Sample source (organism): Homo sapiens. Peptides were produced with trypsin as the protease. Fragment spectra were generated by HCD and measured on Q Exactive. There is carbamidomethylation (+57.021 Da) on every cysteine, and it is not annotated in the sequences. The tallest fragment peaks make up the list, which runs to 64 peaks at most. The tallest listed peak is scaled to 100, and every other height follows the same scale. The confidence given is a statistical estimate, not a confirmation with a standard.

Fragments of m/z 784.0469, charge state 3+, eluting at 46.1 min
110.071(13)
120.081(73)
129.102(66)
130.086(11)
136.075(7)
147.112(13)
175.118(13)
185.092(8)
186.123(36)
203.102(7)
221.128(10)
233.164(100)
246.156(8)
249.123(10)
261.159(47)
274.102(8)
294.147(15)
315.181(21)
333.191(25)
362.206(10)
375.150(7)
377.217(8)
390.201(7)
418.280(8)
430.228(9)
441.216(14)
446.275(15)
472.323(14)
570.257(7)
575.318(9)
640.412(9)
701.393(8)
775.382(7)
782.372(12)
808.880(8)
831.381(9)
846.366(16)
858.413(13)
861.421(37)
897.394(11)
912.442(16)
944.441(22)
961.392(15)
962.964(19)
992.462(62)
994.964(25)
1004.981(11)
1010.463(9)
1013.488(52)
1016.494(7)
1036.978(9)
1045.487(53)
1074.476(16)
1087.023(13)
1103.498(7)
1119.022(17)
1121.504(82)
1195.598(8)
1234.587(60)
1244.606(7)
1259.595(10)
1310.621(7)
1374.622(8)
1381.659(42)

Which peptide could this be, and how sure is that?
IFTTGDVNKDGKLDFEEFM[Oxidation]K (confident)

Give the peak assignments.
120.081 is imm(F), 129.102 is y1-H2O+, 130.086 is y1-NH3+, 147.112 is y1+, 233.164 is a2+, 261.159 is b2+, 274.102 is internal-TGD, 294.147 is y2+, 362.206 is b3+, 375.150 is internal-TTGD, 377.217 is y3-CH4SO+, 441.216 is y3+, 570.257 is y4+, 782.372 is y6-CH4SO+, 808.880 is y13++, 831.381 is b8-NH3+, 846.366 is y6+, 858.413 is y14++, 897.394 is y7-CH4SO+, 912.442 is y16-CH4SO++, 944.441 is y16++, 961.392 is y7+, 962.964 is y17-CH4SO++, 994.964 is y17++, 1013.488 is y18-CH4SO++, 1036.978 is y18-NH3++, 1045.487 is y18++, 1074.476 is y8+, 1087.023 is y19-CH4SO++, 1119.022 is y19++, 1195.598 is y10-CH4SO+, 1259.595 is y10+, 1310.621 is y11-CH4SO+, 1374.622 is y11+
Probable co-eluting peptide: GKFLEMCNDLLAR (2+, m/z 783.89): 175.118 is y1+, 186.123 is b2+, 246.156 is y2+, 333.191 is b3+, 446.275 is b4+, 472.323 is y4+, 575.318 is b5+, 701.393 is y6+, 861.421 is y7+, 992.462 is y8+, 1121.504 is y9+, 1234.587 is y10+, 1381.659 is y11+